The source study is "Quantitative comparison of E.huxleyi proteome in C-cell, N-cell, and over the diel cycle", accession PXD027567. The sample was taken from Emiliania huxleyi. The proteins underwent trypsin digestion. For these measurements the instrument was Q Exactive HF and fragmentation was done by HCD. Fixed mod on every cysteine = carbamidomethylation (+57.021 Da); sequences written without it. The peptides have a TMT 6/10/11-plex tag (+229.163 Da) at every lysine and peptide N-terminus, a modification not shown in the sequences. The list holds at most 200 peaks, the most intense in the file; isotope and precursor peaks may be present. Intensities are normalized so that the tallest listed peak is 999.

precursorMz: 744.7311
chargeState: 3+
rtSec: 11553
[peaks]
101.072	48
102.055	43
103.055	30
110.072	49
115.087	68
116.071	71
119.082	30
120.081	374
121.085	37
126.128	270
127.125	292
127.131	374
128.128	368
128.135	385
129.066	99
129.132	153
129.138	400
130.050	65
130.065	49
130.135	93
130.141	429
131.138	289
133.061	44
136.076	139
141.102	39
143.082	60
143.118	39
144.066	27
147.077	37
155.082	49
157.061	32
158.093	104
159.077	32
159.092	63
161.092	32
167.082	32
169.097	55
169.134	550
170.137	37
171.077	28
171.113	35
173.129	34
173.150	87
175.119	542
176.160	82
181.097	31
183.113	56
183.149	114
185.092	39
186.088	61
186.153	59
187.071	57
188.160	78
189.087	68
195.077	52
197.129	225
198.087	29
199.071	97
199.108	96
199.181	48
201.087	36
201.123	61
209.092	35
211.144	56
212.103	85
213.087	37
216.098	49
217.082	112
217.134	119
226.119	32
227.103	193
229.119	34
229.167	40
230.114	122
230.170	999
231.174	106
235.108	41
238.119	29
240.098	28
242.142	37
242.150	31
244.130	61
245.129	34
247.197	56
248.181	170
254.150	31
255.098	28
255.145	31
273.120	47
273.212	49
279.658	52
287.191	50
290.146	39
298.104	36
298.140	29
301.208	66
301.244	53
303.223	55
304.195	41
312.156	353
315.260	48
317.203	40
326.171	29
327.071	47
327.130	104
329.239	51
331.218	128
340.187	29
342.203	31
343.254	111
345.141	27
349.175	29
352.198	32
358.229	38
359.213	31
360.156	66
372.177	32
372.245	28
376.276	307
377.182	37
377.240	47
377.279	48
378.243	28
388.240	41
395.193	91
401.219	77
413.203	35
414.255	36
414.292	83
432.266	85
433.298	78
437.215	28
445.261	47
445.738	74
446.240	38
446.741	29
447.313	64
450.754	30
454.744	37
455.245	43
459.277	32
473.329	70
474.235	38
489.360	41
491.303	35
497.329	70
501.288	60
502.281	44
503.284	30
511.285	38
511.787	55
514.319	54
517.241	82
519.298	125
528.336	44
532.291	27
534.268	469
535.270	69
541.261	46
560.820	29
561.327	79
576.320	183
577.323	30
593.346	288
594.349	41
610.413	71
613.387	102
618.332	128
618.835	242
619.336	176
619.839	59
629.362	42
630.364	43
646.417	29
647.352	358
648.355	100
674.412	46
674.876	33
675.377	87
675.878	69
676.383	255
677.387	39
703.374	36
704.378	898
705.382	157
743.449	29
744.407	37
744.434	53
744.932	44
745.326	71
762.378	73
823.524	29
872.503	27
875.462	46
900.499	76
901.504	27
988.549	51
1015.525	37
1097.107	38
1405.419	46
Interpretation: TTSGQPVDTQLIDIPFDR [high, 99%]
Molecular formula: C95[13C]4H159N24[15N]O33
Calculated mass: 2231.1637 Da
Precursor mass error: +3.5 ppm
Share of listed intensity explained: 51%
Order taken from the database: P6-V7, T9-Q10
Peaks accounted for:
imm(Q): 101.072
imm(F): 120.081
imm(F) iso1: 121.085
reporter ion: 126.128
reporter ion: 127.125
reporter ion: 127.131
reporter ion: 128.128
reporter ion: 128.135
reporter ion: 129.132
reporter ion: 129.138
reporter ion: 130.135
reporter ion: 130.141
reporter ion: 131.138
y1-NH3: 158.093
y1: 175.119
intact tag: 230.170
intact tag iso1: 231.174
y2-NH3: 273.120
y2: 290.146
a1: 303.223
int. PVD: 312.156
int. DIP: 326.171
int. DTQ-H2O: 327.130
b1: 331.218
int. LID: 342.203
int. DTQ: 345.141
int. PFD: 360.156
int. PVDT: 413.203
b2-H2O: 414.255
b2: 432.266
y3: 437.215
a3: 491.303
b3-H2O: 501.288
y4-NH3: 517.241
b3: 519.298
y4: 534.268
y4 iso1: 535.270
int. PVDTQ: 541.261
b4: 576.320
b4 iso1: 577.323
y5: 647.352
y5 iso1: 648.355
a5: 676.383
a5 iso1: 677.387
b5: 704.378
b5 iso1: 705.382
y6: 762.378
a7: 872.503
y7: 875.462
b7: 900.499
b7 iso1: 901.504
y8: 988.549
b8: 1015.525